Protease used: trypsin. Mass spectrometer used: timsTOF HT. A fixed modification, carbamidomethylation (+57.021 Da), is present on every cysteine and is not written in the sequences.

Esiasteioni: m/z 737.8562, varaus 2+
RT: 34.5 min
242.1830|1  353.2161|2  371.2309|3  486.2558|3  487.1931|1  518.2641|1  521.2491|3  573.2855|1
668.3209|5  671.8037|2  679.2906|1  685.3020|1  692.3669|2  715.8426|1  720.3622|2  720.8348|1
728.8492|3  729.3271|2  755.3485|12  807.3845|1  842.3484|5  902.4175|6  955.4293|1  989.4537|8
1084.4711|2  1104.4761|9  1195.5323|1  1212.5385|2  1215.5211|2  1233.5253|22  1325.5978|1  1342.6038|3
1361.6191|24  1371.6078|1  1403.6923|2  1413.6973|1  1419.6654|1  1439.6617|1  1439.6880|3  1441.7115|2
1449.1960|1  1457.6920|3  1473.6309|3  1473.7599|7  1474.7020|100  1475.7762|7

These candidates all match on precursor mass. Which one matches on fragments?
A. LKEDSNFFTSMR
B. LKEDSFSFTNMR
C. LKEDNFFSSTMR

Answer B: LKEDSFSFTNMR.

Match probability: 99%
Explained peaks: 521.2491 -> y(4) | 668.3209 -> y(5) | 755.3485 -> y(6) | 902.4175 -> y(7) | 989.4537 -> y(8) | 1104.4761 -> y(9) | 1233.5253 -> y(10) | 1361.6191 -> y(11) | 242.1830 -> b(2) | 371.2309 -> b(3) | 486.2558 -> b(4) | 573.2855 -> b(5) | 720.3622 -> b(6) | 807.3845 -> b(7) | 1215.5211 -> y(10)-H2O | 353.2161 -> b(3)-H2O | 728.8492 -> parent-H2O++ | 729.3271 -> parent-NH3++ | 1474.7020 -> parent